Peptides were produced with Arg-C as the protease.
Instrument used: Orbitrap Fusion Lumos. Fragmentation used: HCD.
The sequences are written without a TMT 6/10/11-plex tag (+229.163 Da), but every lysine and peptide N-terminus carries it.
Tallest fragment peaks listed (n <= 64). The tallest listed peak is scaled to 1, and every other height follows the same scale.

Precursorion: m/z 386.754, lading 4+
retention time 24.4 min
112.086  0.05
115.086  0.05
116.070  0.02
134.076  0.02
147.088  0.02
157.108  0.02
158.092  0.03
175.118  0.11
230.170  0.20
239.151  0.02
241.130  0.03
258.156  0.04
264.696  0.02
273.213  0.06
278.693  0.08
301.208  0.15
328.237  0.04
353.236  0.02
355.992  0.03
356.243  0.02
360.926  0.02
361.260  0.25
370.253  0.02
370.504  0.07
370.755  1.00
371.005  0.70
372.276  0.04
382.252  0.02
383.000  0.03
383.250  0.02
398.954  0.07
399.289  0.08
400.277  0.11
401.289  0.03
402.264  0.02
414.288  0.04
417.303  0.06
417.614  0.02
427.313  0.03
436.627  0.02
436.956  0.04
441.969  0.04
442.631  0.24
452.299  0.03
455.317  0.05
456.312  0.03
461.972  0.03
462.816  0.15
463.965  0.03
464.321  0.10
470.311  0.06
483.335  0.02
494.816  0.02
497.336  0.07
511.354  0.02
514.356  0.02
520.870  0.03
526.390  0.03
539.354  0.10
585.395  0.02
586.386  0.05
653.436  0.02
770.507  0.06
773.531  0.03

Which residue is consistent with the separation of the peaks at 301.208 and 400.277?
Between the peaks lies a gap of 99.069, matching valine (V), for which the residue mass is 99.068.

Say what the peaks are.
mz,ion
175.118,y1
494.816,y6++
382.252,y7+++
301.208,b1
400.277,b2
278.693,b3++
653.436,b4
157.108,y1-H2O
158.092,y1-NH3
258.156,y2-CH4SO
470.311,y4-CH4SO
462.816,y6-CH4SO++
539.354,b3-NH3
497.336,b5-NH3++
273.213,a1
372.276,a2
370.755,precursor-CH4SO++++
112.086,imm(R-NH3)
230.170,intact tag
371.005,precursor-CH4SO++++ 13C

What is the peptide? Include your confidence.
AVRPKVLM[+15.9949]R
Conf.: 98%

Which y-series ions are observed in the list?
y1, y6 and y7.

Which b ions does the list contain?
b1, b2, b3 and b4.

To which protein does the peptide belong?
Large ribosomal subunit protein eL34 (RPL34, P49207, Homo sapiens), residues 58 to 66 (not unique: other genes encoding it, 1).

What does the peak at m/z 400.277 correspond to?
m/z 400.277 is assigned as b2, that is, the first 2 residues (AV), charge 1+.